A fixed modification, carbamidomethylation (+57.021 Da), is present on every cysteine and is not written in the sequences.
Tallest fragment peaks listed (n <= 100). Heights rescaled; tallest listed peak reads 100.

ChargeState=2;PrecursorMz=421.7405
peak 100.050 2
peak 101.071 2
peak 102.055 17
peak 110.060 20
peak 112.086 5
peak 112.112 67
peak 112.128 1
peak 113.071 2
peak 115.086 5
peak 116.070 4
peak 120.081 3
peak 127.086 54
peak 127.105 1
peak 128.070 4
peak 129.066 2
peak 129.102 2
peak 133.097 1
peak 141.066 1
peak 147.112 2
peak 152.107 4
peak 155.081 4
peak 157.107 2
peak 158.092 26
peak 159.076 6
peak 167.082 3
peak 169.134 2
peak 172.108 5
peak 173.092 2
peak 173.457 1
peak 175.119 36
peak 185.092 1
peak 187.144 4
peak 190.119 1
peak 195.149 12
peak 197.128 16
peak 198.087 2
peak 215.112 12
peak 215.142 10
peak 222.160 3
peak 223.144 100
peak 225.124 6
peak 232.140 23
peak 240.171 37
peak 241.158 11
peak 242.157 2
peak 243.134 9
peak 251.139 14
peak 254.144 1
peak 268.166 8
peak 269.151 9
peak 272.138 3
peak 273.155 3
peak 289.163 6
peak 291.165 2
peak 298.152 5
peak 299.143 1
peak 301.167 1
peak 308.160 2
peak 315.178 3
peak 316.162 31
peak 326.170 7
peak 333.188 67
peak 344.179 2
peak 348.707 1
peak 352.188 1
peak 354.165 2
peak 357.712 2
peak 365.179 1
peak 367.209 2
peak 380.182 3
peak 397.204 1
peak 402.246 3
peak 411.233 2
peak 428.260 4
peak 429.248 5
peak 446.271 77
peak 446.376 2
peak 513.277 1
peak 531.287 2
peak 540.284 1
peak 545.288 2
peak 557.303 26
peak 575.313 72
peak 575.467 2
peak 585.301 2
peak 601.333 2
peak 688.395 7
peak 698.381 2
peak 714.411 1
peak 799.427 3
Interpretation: [Delta:H(2)C(2)]-QLEITGR, probability 90%
Backbone bonds with an ion: 6 of 6; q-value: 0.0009; Residues whose order the peaks leave open: none
Matched peaks: y4 at 446.271; y5 at 575.313; y3 at 333.188; a1 at 127.086; a2 at 240.171; y1 at 175.119; y3-NH3 at 316.162; y1-NH3 at 158.092; y5-H2O at 557.303; y2 at 232.140; imm. E at 102.055; b2-NH3 at 251.139; y2-NH3 at 215.112; int(LE) at 243.134; b2 at 268.166; y6 at 688.395; int(EIT-H2O) at 326.170; int(TG) at 159.076; int(LE-H2O) at 225.124; y4-NH3 at 429.248; imm. R-NH3 at 112.086; b1 at 155.081; y4-H2O at 428.260; y3-H2O at 315.178; b3-NH3 at 380.182; y1-H2O at 157.107; int(EIT) at 344.179; imm. Q at 101.071; b3 at 397.204; int(TG-H2O) at 141.066

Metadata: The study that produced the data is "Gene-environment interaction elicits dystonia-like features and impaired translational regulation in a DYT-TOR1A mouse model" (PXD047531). The sample derives from Mus musculus. Recorded for this sample: material: cerebral cortex; treatment: naive (no nerve injury); fraction: 5. The digest was prepared with trypsin. Peptides were fragmented with HCD and the spectra were recorded on Orbitrap Fusion.